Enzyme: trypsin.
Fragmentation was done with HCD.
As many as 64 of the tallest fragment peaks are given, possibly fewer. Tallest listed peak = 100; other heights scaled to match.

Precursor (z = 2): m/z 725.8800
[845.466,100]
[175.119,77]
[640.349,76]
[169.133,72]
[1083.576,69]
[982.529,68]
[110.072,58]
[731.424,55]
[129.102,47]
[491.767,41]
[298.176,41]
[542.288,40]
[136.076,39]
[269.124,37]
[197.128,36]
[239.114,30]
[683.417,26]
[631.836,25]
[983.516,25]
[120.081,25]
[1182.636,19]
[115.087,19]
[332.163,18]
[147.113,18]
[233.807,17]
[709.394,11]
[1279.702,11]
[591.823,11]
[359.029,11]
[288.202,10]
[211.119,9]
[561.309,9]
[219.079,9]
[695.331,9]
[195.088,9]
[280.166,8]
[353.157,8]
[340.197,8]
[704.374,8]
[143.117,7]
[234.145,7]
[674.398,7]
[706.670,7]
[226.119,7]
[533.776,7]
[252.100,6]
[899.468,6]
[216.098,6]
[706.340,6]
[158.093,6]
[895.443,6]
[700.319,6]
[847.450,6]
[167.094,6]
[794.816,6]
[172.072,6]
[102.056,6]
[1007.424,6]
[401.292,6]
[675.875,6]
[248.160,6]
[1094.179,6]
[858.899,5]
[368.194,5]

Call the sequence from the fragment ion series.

Neutral precursor mass: 1449.745 Da, from m/z 725.8800 at charge 2+.

Stepping through the y ions from the C-terminus, beginning from water plus a proton (19.018):
y1 175.119: +156.101 = R
y2 288.202: +113.083 = L/I
y3 401.292: +113.090 = L/I
y5 674.398: +273.106 = a gap, perhaps C(+57.02) + L/I, or S + W
y6 731.424: +57.026 = G
y7 845.466: +114.042 = N
y8 982.529: +137.063 = H
y9 1083.576: +101.047 = T
y10 1182.636: +99.060 = V
y11 1279.702: +97.066 = P
Difference between MH+ and the last y ion: 171.05 = a gap, perhaps G + N

b-ion ladder, read starting at the N-terminus, from a single proton (1.007):
b2 172.072: +171.065 = a gap, perhaps G + N
b3 269.124: +97.052 = P
b4 368.194: +99.070 = V

So far the sequence reads [171.065]PVTHNG[273.106]LLR, with masses in place of the unread parts. Each L may be isoleucine.

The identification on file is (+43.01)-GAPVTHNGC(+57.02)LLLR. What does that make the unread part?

171.065 = (+43.01)-GA (calculated 171.064)
273.106 = C(+57.02)L (calculated 273.115)
Whole peptide: calculated 1449.751 Da, measured 1449.745.

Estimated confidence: 99%
Labelled peaks:
175.119  y1
288.202  y2
401.292  y3
674.398  y5
731.424  y6
845.466  y7
982.529  y8
491.767  y8^2+
1083.576  y9
542.288  y9^2+
1182.636  y10
591.823  y10^2+
1279.702  y11
640.349  y11^2+
675.875  y12^2+
172.072  b2
269.124  b3
368.194  b4
158.093  y1-NH3
533.776  y9-NH3^2+
631.836  y11-NH3^2+
340.197  a4
169.133  PV-CO internal
197.128  PV internal
211.119  TH-CO internal
239.114  TH internal
280.166  PVT-H2O internal
298.176  PVT internal
353.157  THN internal
110.072  imm. H